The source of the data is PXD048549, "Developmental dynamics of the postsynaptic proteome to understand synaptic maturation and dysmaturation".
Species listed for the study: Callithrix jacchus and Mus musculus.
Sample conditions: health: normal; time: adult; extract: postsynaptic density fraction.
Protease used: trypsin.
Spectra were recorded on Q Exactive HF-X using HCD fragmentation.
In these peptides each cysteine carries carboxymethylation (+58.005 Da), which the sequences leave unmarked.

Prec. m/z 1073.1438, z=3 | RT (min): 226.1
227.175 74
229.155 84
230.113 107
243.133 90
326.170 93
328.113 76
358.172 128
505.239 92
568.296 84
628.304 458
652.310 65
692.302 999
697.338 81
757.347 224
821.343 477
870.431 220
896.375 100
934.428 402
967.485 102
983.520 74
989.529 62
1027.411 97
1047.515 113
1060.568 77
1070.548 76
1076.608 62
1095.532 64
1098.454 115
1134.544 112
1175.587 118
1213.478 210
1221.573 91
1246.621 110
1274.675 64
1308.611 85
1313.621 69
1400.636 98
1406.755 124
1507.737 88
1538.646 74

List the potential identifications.
TQQFFDEMADPDLLEESSSLLEPSEM[+15.9949]GR
Reliability: confident, 99%
Alternative assignments: -

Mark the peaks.
mz,ion
227.175,int LL
230.113,b2
243.133,int LE
326.170,int PDL
328.113,int DPD
358.172,b3
505.239,b4
568.296,int PDLLE
628.304,y6-CH4SO
652.310,b5
692.302,y6
697.338,int PDLLEE
757.347,y7-CH4SO
821.343,y7
870.431,y8-CH4SO
896.375,b7
934.428,y8
983.520,y9-CH4SO
1027.411,b8
1047.515,y9
1070.548,y10-CH4SO
1098.454,b9
1134.544,y10
1213.478,b10
1221.573,y11
1308.611,y12
1538.646,b13

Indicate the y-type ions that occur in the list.
y6, y7, y8, y9, y10, y11 and y12.

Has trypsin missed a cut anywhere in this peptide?
No site was missed.